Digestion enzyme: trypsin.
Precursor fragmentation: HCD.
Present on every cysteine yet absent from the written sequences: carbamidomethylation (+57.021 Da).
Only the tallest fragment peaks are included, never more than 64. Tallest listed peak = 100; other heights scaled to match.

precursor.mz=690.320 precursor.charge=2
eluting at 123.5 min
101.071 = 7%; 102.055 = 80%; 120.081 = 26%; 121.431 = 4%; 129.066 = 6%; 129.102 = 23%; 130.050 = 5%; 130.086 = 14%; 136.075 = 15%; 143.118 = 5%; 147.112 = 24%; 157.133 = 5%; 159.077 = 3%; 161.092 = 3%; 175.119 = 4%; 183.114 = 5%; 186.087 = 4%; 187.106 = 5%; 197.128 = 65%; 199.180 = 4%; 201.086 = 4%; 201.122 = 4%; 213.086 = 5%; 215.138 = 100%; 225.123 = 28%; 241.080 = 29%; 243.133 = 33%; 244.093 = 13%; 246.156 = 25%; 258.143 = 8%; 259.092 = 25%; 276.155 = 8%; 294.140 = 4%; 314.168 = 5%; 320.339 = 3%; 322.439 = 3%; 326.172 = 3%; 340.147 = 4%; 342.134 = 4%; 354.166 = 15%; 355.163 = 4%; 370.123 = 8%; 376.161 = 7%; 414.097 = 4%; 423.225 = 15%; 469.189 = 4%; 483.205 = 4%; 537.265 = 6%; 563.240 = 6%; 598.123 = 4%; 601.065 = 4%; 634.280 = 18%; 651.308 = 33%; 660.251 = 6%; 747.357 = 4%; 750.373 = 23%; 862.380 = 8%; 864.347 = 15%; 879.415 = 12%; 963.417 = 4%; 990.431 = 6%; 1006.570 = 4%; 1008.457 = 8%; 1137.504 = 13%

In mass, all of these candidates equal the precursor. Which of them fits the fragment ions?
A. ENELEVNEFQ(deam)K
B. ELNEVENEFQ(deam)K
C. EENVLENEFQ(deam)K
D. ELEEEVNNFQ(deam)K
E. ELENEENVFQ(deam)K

The peptide is ELEEEVNNFQ(deam)K (D). A count of matched b and y ions gives 4 for A, 5 for B, 4 for C, 10 for D and 6 for E.

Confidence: high, 99%
Fragment assignments:
102.055	a1
120.081	immonium F
129.102	y1-H2O
130.086	y1-NH3
147.112	y1
215.138	a2
225.123	b2-H2O
241.080	internal EE-H2O
243.133	b2
258.143	y2-H2O
259.092	internal EE
276.155	y2
354.166	b3-H2O
376.161	internal NNF
423.225	y3
483.205	b4-H2O
537.265	y4
634.280	y5-NH3
651.308	y5
750.373	y6
879.415	y7
1008.457	y8
1137.504	y9